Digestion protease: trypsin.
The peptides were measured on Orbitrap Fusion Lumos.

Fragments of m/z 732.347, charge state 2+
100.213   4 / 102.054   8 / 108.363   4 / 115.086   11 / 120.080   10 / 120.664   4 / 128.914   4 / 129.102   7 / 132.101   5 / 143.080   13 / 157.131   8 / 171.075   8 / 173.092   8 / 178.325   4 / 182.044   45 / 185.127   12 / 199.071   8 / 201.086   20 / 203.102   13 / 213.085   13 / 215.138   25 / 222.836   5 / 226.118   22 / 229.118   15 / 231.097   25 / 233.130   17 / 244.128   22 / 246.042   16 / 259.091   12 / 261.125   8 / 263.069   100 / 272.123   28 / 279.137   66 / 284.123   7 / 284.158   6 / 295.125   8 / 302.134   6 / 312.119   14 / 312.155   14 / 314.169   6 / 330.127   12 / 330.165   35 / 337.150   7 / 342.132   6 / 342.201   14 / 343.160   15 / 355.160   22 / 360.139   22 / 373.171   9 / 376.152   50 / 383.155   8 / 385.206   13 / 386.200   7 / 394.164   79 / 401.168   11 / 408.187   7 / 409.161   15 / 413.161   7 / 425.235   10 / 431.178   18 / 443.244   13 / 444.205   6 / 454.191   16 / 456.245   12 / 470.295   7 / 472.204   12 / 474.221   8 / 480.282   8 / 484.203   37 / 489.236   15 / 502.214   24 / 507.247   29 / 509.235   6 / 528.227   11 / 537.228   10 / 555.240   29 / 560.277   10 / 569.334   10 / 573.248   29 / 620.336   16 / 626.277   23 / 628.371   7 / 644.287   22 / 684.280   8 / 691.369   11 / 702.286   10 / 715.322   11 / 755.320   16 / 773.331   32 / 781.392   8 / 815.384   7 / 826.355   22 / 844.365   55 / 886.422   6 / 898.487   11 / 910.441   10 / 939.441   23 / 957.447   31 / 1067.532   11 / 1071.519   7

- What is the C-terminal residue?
  L/I, that is, leucine or isoleucine.

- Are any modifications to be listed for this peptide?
  Yes, as follows: oxidation on M13.

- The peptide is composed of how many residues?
  It has 14 residues.

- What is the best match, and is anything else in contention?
  AATEEAAEALIDM[+15.9949]L, almost certain

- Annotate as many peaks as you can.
  263.069: int. DM[+15.9949] | 394.164: y3 | 279.137: y2 | 844.365: b9 | 376.152: y3-H2O | 484.203: b5-H2O | 330.165: y3-CH4SO | 773.331: b8 | 957.447: b10 | 507.247: y4 | 573.248: b6 | 555.240: b6-H2O | 272.123: int. EAA | 231.097: int. TE | 215.138: y2-CH4SO | 502.214: b5 | 626.277: b7-H2O | 939.441: b10-H2O | 226.118: b3-H2O | 644.287: b7 | 360.139: int. TEE | 355.160: b4-H2O | 826.355: b9-H2O | 244.128: b3 | 201.086: int. EA | 431.178: int. ATEE | 755.320: b8-H2O | 620.336: y5 | 343.160: int. AAEA | 229.118: int. ID | 489.236: y4-H2O | 342.201: int. LID | 312.119: int. EEA-H2O | 143.080: b2 | 385.206: int. AEAL | 203.102: int. TE-CO | 213.085: int. TE-H2O | 330.127: int. EEA | 259.091: int. EE | 185.127: int. AL | 691.369: y6 | 115.086: a2 | 401.168: int. EEAA | 898.487: y9-CH4SO | 373.171: b4 | 173.092: int. AT | 157.131: int. AL-CO | 102.054: imm. E | 474.221: a5 | 261.125: y2-H2O | 284.123: int. ATE-H2O | 302.134: int. ATE | 314.169: int. EAL | 132.101: y1

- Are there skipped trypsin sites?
  Missed cleavages: none.